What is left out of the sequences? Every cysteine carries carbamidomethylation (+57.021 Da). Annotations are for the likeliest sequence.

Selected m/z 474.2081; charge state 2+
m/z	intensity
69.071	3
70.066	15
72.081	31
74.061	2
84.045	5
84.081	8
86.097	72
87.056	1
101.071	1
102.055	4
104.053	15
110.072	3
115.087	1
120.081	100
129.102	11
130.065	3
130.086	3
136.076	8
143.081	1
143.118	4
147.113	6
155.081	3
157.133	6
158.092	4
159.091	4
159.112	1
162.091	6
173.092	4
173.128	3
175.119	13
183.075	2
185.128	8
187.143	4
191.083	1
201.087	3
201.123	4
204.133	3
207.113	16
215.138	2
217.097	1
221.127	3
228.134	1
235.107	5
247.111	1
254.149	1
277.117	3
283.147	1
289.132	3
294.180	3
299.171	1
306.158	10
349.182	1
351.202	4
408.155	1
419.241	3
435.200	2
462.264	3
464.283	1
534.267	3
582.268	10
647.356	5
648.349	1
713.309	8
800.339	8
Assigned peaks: 175.12 (y1 +R), 306.16 (y2 +M), 435.20 (y3 +E), 582.27 (y4 +F), 713.31 (y5 +M), 800.34 (y6 +S), 235.11 (b2 +FS), 158.09 (y1-NH3), 289.13 (y2-NH3), 217.10 (b2-H2O), 207.11 (a2), 277.12 (internal FE), 408.16 (internal MFE), 84.05 (E-H2O immonium), 102.06 (E immonium), 104.05 (M immonium), 120.08 (F immonium)
Peptide call: FSMFEMR 0.99
PTMs: none; Calculated monoisotopic mass: 946.4041 Da; Bond coverage: 6 of 6; From protein: Glutathione S-transferase (LOC548030, Q9FQE2); Neutral mass: 946.402 Da; Residues whose order the peaks leave open: none

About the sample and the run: The sample derives from Glycine max. Recorded for this sample: material: leaf; setting: growth chamber, vermiculite; time: 28 days after planting. For digestion, trypsin was used. Measured on Q Exactive HF.